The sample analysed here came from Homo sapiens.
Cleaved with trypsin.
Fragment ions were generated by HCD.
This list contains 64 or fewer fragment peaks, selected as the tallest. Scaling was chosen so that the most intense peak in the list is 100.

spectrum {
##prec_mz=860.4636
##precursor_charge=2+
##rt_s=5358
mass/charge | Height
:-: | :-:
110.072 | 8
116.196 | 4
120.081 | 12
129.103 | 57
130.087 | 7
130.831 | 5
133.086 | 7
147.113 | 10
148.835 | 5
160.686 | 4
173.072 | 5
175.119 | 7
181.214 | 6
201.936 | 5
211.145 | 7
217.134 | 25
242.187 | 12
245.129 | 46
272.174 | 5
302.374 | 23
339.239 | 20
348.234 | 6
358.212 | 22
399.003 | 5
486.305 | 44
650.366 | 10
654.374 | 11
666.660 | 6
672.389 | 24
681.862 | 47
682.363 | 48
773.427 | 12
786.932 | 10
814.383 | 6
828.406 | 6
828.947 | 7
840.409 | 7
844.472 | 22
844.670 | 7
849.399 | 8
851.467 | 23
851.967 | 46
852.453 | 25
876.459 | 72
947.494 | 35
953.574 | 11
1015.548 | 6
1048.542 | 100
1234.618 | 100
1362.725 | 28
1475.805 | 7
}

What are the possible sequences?
1. FPIKWTAPEAALYGR, probability 99%

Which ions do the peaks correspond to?
120.081 (imm F); 175.119 (y1); 211.145 (internal PI); 217.134 (a2); 242.187 (internal IK); 245.129 (b2); 339.239 (internal PIK); 358.212 (b3); 486.305 (b4); 650.366 (y6); 654.374 (b5-H2O); 672.389 (b5); 681.862 (y12++); 682.363 (y12++ iso1); 773.427 (b6); 786.932 (y14++); 844.472 (b7); 851.467 (prec-H2O++); 851.967 (prec-H2O++ iso1); 876.459 (y8); 947.494 (y9); 1048.542 (y10); 1234.618 (y11); 1362.725 (y12); 1475.805 (y13)

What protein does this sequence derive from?
Tyrosine-protein kinase Yes (YES1, P07947), residues 434 to 448 (not unique: other genes encoding it, 2).

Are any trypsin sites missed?
Yes, 1: after K4.